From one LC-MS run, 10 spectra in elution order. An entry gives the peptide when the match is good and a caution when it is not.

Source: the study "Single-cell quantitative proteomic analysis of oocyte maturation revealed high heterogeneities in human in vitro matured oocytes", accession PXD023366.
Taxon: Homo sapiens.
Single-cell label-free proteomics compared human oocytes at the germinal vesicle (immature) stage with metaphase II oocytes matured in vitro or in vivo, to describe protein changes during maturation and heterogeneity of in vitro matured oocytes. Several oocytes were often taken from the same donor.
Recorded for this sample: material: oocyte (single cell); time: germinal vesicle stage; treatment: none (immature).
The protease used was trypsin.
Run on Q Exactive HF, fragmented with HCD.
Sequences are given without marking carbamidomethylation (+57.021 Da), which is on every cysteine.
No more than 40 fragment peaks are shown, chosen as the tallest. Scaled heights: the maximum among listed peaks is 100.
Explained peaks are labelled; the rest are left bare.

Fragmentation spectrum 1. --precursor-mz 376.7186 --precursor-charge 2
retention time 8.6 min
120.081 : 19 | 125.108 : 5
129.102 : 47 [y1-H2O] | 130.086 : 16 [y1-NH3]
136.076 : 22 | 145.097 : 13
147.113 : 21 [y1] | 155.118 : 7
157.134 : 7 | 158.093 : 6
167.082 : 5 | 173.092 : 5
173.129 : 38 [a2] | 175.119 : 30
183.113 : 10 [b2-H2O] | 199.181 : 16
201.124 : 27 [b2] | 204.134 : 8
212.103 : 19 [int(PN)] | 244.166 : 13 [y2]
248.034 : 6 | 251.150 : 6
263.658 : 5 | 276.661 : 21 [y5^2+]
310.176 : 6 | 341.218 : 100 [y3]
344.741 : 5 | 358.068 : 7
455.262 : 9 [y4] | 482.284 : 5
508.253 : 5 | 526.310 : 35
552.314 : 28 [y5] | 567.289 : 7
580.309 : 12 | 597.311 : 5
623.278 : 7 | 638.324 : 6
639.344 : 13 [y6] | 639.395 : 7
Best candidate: LSPNPPK
Est. probability: 99%
Alternatives: -
Explained intensity: 57%; Cleavages seen: 6 of 6; Protein match: SWI/SNF-related matrix-associated actin-dependent regulator of chromatin subfamily A member 2 (SMARCA2, P51531); Organism: Homo sapiens; Stretches of unproven order: none

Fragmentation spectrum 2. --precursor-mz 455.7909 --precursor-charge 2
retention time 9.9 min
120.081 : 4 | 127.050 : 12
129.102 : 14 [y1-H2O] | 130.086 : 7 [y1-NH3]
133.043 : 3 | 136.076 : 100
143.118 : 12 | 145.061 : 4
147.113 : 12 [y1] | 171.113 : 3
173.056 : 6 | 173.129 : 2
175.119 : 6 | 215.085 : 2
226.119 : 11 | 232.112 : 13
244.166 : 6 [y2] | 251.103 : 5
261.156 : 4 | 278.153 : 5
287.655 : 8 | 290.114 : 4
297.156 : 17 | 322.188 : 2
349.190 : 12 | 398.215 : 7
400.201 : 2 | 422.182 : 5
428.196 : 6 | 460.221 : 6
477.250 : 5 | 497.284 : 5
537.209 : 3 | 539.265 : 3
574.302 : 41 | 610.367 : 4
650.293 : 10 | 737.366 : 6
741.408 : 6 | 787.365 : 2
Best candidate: KQLPSIPK
Est. probability: 90%
Alternatives: -
Explained intensity: 10%; Cleavages seen: 2 of 7; Protein match: AKT-interacting protein (AKTIP, Q9H8T0); Organism: Homo sapiens; Stretches of unproven order: K1-I6
Probably mixed in: GDYPQAMK/2 at m/z 455.21, with 173.056 b2, 278.153 y2, 349.190 y3, 477.250 y4, 574.302 y5, 737.366 y6

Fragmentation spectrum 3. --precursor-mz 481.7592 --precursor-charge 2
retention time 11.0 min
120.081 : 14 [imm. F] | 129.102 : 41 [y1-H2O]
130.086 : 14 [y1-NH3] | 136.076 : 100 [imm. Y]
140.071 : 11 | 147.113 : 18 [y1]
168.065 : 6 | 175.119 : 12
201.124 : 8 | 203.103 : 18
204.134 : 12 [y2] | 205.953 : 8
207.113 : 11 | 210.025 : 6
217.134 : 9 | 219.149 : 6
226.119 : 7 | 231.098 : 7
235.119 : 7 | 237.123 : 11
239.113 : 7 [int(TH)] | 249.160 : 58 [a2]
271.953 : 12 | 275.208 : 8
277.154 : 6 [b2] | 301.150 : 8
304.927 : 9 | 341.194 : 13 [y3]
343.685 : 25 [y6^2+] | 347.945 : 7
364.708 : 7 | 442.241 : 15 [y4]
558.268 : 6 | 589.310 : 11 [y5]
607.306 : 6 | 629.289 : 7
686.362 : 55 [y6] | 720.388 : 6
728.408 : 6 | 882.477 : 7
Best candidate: YIPFTHGK
Est. probability: 99%
Alternatives: -
Explained intensity: 64%; Cleavages seen: 6 of 7; Protein match: Protein RER1 (RER1, O15258); Organism: Homo sapiens; Stretches of unproven order: Y1-I2

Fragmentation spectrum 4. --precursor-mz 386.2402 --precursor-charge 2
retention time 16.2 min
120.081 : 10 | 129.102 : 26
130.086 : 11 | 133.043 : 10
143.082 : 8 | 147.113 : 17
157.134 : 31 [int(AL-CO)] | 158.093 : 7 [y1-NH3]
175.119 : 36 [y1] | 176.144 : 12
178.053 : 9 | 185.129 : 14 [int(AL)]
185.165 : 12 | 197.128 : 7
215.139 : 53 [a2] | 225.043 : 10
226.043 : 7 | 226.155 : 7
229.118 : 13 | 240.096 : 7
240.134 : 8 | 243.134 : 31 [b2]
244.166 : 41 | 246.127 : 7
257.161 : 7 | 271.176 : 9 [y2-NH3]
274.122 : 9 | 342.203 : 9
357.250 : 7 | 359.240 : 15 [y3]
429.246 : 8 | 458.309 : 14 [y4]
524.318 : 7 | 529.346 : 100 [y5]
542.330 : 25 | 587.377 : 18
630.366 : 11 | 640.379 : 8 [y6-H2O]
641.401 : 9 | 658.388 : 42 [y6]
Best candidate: LEAVALR
Est. probability: 99%
Alternatives: -
Explained intensity: 52%; Cleavages seen: 5 of 6; Protein match: Sorting nexin-30 (SNX30, Q5VWJ9); Organism: Homo sapiens; Stretches of unproven order: A5-L6

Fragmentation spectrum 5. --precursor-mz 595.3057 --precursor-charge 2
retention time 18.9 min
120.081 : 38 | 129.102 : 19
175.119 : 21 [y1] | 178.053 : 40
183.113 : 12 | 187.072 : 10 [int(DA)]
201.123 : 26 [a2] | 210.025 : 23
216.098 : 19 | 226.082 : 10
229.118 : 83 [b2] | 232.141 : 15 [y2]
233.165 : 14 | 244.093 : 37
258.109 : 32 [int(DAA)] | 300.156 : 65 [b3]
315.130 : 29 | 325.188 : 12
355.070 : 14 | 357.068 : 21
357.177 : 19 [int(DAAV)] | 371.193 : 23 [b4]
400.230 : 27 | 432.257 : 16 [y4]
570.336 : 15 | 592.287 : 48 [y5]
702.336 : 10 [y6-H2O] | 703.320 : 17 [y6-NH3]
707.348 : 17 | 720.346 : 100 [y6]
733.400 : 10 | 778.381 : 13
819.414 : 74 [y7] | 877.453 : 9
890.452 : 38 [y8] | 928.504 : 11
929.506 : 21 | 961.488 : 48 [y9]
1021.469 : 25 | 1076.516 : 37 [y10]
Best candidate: IDAAVQCSLGR
Est. probability: 99%
Alternatives: -
Explained intensity: 61%; Cleavages seen: 9 of 10; Protein match: Zygote arrest protein 1 (ZAR1, Q86SH2); Organism: Homo sapiens; Stretches of unproven order: S8-L9

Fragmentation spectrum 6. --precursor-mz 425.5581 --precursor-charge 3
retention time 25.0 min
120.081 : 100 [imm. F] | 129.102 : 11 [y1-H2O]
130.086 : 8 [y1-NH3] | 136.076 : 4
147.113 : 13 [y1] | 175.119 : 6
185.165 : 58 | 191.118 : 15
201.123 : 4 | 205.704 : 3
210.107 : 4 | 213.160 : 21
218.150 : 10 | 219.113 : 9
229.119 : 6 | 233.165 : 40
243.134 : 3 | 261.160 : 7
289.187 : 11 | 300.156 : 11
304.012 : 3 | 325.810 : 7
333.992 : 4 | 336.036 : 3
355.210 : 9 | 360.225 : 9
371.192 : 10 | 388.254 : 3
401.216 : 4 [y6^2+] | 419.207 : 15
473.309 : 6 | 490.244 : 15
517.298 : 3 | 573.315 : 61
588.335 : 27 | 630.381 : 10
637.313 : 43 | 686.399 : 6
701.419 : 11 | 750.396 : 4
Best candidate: SCLLHQFIEK
Est. probability: 55%
Alternatives: -
Probably mixed in: VLFAPM(ox)R/2 at m/z 425.24, with 175.119 y1, 213.160 b2, 419.207 y3, 490.244 y4, 637.313 y5, 750.396 y6

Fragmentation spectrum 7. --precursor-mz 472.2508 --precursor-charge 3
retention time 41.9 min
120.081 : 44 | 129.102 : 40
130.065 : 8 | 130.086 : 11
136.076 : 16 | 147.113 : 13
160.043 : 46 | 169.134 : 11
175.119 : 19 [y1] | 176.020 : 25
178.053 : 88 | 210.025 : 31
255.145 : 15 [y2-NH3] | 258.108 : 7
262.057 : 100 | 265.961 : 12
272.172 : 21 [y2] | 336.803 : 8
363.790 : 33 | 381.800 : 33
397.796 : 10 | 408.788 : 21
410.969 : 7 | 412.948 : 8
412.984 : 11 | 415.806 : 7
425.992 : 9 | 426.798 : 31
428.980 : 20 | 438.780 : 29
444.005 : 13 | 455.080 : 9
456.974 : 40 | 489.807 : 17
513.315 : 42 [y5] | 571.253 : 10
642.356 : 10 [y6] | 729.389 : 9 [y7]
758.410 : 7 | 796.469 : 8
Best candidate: MQELALSEGALPR
Est. probability: 90%
Alternatives: -
Explained intensity: 13%; Cleavages seen: 5 of 12; Protein match: DnaJ homolog subfamily C member 13 (DNAJC13, O75165); Organism: Homo sapiens; Stretches of unproven order: M1-L6, G9-L11

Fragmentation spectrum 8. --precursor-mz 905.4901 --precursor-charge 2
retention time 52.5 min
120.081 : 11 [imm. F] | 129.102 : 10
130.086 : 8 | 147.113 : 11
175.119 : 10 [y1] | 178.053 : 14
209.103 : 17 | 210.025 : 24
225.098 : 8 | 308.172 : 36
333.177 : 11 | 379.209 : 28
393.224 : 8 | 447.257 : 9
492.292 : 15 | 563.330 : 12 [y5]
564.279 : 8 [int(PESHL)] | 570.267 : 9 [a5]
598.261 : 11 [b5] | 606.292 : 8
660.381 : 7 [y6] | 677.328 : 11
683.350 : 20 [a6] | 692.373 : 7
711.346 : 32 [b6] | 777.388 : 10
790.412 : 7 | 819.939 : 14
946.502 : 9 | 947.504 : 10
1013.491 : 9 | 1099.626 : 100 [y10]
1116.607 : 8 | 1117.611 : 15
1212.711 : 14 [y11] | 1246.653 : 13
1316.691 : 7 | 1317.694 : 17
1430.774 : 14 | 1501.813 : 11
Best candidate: FPESHLPIQTPGAFLR
Est. probability: 90%
Alternatives: -
Explained intensity: 39%; Cleavages seen: 5 of 15; Protein match: Transducin-like enhancer protein 6 (TLE6, Q9H808); Organism: Homo sapiens; Stretches of unproven order: F1-H5, P7-T10, G12-L15

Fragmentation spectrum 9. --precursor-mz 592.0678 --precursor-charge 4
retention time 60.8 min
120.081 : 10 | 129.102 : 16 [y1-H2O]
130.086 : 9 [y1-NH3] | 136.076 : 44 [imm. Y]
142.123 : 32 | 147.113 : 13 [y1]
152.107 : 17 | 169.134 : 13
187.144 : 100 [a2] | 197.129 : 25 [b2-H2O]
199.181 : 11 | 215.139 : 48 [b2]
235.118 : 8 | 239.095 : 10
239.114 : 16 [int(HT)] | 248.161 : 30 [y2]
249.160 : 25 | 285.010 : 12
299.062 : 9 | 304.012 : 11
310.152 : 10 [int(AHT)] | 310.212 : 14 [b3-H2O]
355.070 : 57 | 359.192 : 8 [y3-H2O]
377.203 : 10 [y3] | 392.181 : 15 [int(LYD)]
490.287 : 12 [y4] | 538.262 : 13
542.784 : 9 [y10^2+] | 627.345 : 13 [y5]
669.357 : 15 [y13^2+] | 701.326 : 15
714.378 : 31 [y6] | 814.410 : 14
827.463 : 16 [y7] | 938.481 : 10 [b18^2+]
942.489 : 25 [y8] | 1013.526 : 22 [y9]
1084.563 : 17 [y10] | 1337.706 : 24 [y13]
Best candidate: LTLYDIAHTPGVAADLSHIETK
Est. probability: 99%
Alternatives: -
Explained intensity: 68%; Cleavages seen: 12 of 21; Protein match: Malate dehydrogenase, mitochondrial (MDH2, P40926); Organism: Homo sapiens; Stretches of unproven order: L1-T2, L3-T9, P10-V12

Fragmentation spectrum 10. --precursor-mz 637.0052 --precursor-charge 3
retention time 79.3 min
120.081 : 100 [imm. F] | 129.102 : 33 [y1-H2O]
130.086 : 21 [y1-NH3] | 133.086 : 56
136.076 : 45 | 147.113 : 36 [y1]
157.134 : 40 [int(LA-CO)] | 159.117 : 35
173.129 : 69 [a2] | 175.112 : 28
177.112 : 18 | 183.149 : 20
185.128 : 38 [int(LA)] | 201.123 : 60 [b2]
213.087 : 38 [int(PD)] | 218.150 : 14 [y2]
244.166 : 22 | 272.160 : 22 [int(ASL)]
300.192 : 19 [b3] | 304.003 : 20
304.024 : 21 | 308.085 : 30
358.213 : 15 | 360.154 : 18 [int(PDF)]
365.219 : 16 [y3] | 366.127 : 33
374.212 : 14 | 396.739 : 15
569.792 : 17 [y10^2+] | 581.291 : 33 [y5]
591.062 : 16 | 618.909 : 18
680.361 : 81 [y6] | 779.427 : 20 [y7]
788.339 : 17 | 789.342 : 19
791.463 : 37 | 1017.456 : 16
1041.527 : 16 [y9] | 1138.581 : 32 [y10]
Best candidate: SLVASLAEPDFVVTDFAK
Est. probability: 99%
Alternatives: -
Explained intensity: 59%; Cleavages seen: 10 of 17; Protein match: Ubiquitin-like modifier-activating enzyme 1 (UBA1, P22314); Organism: Homo sapiens; Stretches of unproven order: S1-L2, A4-E8, D10-F11, T14-D15